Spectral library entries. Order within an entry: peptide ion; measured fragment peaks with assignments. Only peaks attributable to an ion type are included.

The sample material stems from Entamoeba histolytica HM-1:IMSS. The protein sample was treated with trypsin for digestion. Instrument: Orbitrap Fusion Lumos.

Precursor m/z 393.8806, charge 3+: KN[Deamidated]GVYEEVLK
129.102 47 y1-H2O+
130.086 22 y1-NH3+
136.076 100 immonium Y
147.113 51 y1+
226.119 5 b2-H2O+
242.187 4 y2-H2O+
244.129 9 b2+
260.197 22 y2+
272.124 6 N[Deamidated]GV internal
301.151 4 b3+
340.150 4 EEV-H2O internal
342.203 7 EVL internal
358.161 6 EEV internal
359.265 15 y3+
372.224 5 a4+
400.219 34 b4+
411.188 7 b7++
470.298 6 y4-H2O+
488.307 15 y4+
535.288 4 a5+
563.282 10 b5+
599.339 10 y5-H2O+
617.350 15 y5+
Estimated confidence: secure, 99%

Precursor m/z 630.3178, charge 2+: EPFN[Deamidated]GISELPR
175.119 41 y1+
199.108 17 a2+
209.092 29 b2-H2O+
272.172 38 y2+
320.122 16 FN[Deamidated]G internal
385.256 25 y3+
514.300 17 y4+
528.207 18 b5-H2O+
601.331 100 y5+
714.415 33 y6+
771.437 53 y7+
886.462 86 y8+
1033.529 40 y9+
Estimated confidence: secure, 99%

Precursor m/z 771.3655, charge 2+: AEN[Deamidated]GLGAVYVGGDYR
158.092 4 y1-NH3+
171.113 6 GL internal
173.092 27 a2+
175.119 18 y1+
201.087 16 b2+
228.135 6 GLG internal
242.151 6 LGA internal
263.139 5 VY internal
286.139 8 N[Deamidated]GL internal
338.183 72 y2+
343.162 5 N[Deamidated]GLG internal
373.137 3 b4+
510.231 3 y4+
525.231 9 b6-H2O+
543.242 6 b6+
567.253 40 y5+
596.267 4 b7-H2O+
614.277 6 b7+
666.321 31 y6+
829.384 83 y7+
928.452 62 y8+
999.488 26 y9+
1056.510 100 y10+
1169.595 16 y11+
1226.615 12 y12+
1341.645 25 y13+
Estimated confidence: secure, 99%